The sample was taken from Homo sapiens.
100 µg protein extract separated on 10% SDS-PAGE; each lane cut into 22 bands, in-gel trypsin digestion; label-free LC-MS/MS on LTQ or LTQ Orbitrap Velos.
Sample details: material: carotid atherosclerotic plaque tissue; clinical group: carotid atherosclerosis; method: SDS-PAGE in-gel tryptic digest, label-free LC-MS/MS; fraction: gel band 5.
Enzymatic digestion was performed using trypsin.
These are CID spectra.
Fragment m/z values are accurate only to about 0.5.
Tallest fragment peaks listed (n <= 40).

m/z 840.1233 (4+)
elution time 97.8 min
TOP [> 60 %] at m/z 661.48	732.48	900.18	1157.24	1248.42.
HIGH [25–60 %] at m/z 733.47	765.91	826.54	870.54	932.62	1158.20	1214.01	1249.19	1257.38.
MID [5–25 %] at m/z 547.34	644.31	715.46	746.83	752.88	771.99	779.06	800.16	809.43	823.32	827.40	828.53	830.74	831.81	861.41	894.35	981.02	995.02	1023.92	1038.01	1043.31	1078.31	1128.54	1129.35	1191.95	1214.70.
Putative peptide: MVQEQC[Carbamidomethyl]C[Carbamidomethyl]HSQLEELHC[Propionamide]ATGISLANEQDR - 65%; other - 35%
Measured neutral mass: 3356.464 Da
Matched peaks:
* 1157.24 = b19++
* 732.48 = y6
* 900.18 = b23+++
* 661.48 = y5
* 1248.42 = b21-H2O++
* 1214.01 = b20++
* 1257.38 = b21++
* 765.91 = b12++
* 932.62 = y8
* 733.47 = y6 M+1
* 771.99 = b19+++
* 644.31 = y5-NH3
* 830.74 = b13++
* 715.46 = y6-NH3
* 981.02 = b25+++
* 1128.54 = b18++
* 547.34 = y4
* 1078.31 = b17++
* 1023.92 = b26+++